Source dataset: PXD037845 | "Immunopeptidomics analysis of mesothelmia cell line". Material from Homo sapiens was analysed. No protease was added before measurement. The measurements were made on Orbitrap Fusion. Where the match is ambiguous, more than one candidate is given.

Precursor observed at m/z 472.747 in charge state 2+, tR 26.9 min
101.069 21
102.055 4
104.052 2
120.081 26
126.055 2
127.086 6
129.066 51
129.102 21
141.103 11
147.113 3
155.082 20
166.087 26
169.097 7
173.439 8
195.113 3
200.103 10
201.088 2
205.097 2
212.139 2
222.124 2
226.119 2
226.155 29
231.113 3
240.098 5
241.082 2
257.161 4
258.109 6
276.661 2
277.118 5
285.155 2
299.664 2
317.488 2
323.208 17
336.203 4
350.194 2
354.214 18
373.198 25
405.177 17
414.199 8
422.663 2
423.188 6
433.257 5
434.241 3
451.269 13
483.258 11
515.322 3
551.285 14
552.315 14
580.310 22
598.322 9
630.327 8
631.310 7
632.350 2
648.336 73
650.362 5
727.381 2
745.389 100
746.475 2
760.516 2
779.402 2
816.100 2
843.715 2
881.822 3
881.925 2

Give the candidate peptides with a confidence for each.
GAAPPKQEF
Confidence: 0.99

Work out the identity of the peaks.
ion	m/z
y1	166.087
y3	423.188
y4	551.285
y5	648.336
y6	745.389
y6++	373.198
b2	129.066
b3	200.103
b7	650.362
b8	779.402
y2-H2O	277.118
y3-H2O	405.177
y5-H2O	630.327
y5-NH3	631.310
y6-H2O	727.381
b7-H2O	632.350
a2	101.069
AP-CO internal	141.103
AP internal	169.097
PP internal	195.113
PK internal	226.155
QE-H2O internal	240.098
KQ internal	257.161
QE internal	258.109
PPK internal	323.208
PKQ internal	354.214
PPKQ internal	451.269
PKQE internal	483.258
PPKQE internal	580.310
imm. E	102.055
imm. F	120.081

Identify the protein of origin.
Metalloproteinase inhibitor 2 (TIMP2, P16035), residues 206 to 214.